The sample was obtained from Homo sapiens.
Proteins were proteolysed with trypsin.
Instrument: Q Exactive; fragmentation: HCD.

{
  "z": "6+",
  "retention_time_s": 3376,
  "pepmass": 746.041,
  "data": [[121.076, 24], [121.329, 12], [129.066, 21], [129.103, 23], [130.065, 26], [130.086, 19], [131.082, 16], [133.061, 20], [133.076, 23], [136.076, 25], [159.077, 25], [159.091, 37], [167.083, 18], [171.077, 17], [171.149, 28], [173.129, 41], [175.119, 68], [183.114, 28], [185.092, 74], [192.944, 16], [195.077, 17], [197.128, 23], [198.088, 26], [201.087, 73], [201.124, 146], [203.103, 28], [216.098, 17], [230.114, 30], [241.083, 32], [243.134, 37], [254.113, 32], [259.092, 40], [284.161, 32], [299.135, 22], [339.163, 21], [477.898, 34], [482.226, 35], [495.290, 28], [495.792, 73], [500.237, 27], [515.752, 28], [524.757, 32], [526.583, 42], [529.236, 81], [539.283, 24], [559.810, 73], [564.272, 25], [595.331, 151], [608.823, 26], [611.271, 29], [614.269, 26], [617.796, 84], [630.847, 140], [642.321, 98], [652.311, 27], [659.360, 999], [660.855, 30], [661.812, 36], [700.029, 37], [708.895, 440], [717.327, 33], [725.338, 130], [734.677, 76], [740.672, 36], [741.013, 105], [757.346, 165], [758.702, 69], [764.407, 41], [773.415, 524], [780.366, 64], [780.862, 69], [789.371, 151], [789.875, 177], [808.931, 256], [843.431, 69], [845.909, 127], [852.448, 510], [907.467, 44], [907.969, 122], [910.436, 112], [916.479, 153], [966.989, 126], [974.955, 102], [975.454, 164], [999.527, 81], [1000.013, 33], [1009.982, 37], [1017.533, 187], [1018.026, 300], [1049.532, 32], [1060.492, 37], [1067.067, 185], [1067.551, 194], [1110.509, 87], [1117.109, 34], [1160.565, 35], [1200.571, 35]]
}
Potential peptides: none found
Precursor neutral mass: 4470.202 Da